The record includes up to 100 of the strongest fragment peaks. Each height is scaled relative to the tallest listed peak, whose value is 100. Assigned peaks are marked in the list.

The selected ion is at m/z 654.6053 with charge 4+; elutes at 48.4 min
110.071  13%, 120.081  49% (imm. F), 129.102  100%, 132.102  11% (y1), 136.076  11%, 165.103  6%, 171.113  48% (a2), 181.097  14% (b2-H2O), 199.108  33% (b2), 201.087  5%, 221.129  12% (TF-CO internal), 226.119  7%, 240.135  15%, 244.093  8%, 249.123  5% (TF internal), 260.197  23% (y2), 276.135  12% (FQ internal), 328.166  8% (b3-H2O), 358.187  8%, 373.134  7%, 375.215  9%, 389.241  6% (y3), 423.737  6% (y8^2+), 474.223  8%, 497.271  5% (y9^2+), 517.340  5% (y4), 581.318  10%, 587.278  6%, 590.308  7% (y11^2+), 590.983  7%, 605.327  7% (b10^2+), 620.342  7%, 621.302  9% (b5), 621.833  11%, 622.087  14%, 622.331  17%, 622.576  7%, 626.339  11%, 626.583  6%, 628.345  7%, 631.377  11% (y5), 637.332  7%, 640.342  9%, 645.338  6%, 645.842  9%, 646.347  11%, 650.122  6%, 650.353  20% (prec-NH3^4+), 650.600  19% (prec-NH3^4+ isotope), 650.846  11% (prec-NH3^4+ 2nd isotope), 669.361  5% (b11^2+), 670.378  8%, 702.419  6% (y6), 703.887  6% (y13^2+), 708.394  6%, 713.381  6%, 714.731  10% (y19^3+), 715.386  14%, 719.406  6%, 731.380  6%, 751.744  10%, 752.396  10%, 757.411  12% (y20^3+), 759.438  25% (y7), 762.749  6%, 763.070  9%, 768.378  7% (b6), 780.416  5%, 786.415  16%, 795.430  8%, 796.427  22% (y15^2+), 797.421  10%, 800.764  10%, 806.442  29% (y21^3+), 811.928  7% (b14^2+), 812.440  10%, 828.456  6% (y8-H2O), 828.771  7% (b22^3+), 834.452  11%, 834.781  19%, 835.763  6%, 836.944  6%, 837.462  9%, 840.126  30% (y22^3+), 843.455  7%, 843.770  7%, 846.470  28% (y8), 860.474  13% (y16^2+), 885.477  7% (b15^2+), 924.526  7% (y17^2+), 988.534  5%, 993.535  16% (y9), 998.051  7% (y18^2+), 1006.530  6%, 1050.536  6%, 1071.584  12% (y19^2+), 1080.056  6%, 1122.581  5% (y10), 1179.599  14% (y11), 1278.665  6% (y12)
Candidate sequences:
  PTFQFFKKGQKVGEFSGANKEKL, high, 99%
Mods: none | Theoretical neutral mass: 2614.3908 Da | Intensity explained: 51% | Bonds covered: 21 of 22 | From protein: Thioredoxin (TXN, P10599) | Location: 75-97 | Neutral mass: 2614.392 Da | Order not fixed by the main ion series: G9-Q10

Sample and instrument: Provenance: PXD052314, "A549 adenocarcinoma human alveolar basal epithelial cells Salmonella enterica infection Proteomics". Species in the dataset: Escherichia coli and Homo sapiens. Recorded for this sample: strain: A549; material: cells. The analysis was done without digesting the sample with a protease. Fragmentation was carried out by HCD, with Orbitrap Exploris 480 as the instrument.